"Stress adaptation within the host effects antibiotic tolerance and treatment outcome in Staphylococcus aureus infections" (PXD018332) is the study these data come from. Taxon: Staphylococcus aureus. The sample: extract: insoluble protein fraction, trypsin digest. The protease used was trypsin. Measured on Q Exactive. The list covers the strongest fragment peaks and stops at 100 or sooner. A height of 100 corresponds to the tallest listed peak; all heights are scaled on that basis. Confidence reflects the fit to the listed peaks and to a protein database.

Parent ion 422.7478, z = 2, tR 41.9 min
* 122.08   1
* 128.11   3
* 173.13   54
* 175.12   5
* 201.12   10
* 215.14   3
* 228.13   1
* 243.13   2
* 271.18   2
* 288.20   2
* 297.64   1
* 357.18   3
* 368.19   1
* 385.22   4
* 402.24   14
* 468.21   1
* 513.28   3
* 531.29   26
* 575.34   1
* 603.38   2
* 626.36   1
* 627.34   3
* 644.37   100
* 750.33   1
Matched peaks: y1 +R 175.12 | y3 +IN 402.24 | y5 +EI 644.37 | b2 +LS 201.12 | y3-NH3 385.22 | y5-H2O 626.36 | y5-NH3 627.34 | a2 173.13 | int. EI-CO 215.14 | int. IN 228.13 | int. EI 243.13
Peptide: LSEIINR [45%]; or LSIEINR [15%]
These differ by one swap of neighbours.